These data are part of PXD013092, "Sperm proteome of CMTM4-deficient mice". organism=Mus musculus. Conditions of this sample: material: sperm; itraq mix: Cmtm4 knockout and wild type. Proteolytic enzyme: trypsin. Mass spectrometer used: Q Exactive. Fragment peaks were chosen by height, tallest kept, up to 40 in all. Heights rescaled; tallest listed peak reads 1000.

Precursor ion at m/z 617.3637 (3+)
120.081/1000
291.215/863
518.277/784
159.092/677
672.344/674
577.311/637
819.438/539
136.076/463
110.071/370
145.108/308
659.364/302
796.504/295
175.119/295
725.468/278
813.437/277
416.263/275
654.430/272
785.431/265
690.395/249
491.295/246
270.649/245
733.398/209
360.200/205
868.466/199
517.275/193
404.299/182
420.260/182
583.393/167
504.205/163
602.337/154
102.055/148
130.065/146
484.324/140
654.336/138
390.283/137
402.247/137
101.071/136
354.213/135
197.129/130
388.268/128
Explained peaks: 175.119 y1 +R; 484.324 y4 +LPV; 583.393 y5 +V; 654.430 y6 +A; 725.468 y7 +A; 796.504 y8 +A; 416.263 b3 +[iTRAQ4plex]-SLA; 602.337 b4 +W; 659.364 b5 +G; 813.437 b7 +PG; 354.213 y3-17; 388.268 a3; 101.071 imm(Q); 159.092 imm(W); 145.108 whole tag
Putative peptide: [iTRAQ4plex]-SLAWGPGLQAAAVLPVR
Assignment confidence: very high, 99%
Mods: an iTRAQ 4-plex tag on the N-terminus
Formula: C83[13C]3H140N23[15N]O21
Calculated monoisotopic mass: 1849.0696 Da
Mass error: -0.2 ppm
Matched intensity: 31%
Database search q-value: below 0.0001
Order not fixed by the main ion series: S1-A3, P6-G7, L8-Q9, L14-V16